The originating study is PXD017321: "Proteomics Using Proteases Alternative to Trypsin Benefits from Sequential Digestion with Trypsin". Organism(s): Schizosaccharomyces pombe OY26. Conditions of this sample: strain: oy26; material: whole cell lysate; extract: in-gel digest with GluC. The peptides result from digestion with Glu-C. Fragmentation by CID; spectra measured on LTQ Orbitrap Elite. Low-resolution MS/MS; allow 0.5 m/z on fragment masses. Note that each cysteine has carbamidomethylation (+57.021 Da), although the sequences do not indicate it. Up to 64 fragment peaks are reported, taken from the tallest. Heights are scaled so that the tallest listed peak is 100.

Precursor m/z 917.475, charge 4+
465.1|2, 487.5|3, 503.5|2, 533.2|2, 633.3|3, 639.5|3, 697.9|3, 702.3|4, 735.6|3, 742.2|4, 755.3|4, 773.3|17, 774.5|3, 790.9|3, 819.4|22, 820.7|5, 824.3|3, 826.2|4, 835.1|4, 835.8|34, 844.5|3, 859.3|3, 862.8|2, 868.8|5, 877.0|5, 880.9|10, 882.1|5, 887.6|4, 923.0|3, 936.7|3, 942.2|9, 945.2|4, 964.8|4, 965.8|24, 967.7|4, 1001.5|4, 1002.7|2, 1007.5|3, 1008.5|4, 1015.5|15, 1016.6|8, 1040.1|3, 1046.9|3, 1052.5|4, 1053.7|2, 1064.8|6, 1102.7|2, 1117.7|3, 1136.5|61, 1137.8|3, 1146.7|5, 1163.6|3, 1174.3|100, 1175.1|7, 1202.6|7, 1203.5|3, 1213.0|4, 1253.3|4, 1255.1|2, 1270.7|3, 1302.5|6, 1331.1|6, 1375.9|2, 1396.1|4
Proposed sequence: LALFDIRGAPGVAADIGHINTTSNVVGYAPDDKGLE
Conf.: 0.90
Modifications: none
Formula: C162H256N44O53
Theoretical neutral mass: 3665.8689 Da
Bond coverage: 8 of 35
Source protein: Malate dehydrogenase, mitochondrial (MDH1, Q9Y7R8)
Location: 57-92
Taxon: Schizosaccharomyces pombe
Observed mass: 3665.871 Da
Explained peaks:
755.3	y7-H2O
773.3	y7
774.5	y7 M+1
819.4	b17++
835.8	b25+++
844.5	y8
942.2	b28+++
965.8	b29+++
1007.5	y9
1015.5	y19++
1102.7	b22++
1136.5	b34+++
1163.6	y11
1174.3	b35+++